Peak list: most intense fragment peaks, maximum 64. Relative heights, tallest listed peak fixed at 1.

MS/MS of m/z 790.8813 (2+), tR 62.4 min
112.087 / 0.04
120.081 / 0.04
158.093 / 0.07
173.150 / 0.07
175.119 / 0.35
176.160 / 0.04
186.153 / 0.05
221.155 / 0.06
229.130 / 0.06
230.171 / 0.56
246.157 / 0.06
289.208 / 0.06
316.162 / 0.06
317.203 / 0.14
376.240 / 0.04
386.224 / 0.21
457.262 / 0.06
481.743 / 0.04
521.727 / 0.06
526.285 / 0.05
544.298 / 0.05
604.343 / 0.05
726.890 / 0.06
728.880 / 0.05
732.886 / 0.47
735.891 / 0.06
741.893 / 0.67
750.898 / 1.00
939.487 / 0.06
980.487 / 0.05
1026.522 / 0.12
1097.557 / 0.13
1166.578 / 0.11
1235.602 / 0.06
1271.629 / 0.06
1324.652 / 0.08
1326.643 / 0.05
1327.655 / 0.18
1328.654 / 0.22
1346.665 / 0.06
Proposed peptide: [TMT6plex]-SS[Phospho]ASFSTTAVSAR
Match probability: 0.99
PTMs: a TMT 6/10/11-plex tag on the N-terminus and phosphorylation on S2
Formula: C60[13C]4H107N17[15N]O26P
Theoretical neutral mass: 1579.7446 Da
Precursor mass error: +2.2 ppm
Bond coverage: 7 of 12
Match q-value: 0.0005
Protein's organism: Mus musculus
Measured neutral mass: 1579.748 Da
Order taken from the database: F5-T7, T8-S11
Ion assignments:
ion	m/z
y1	175.119
y2	246.157
y6	604.343
y9	939.487
y10	1026.522
y11	1097.557
b1	317.203
y1-NH3	158.093
y2-NH3	229.130
y3-NH3	316.162
y12-H3PO4	1166.578
b2-H3PO4	386.224
b3-H3PO4	457.262
b4-H3PO4	544.298
b8-H3PO4	980.487
a1	289.208
precursor-H3PO4++	741.893
imm R-NH3	112.087
imm F	120.081
cleaved tag	230.171

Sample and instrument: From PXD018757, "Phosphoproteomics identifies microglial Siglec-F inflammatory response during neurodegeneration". Sample species: Mus musculus. Sample conditions: method: TMT labelled, phosphopeptide enrichment, LC-MS/MS. enzyme=trypsin. MS/MS fragmentation: HCD.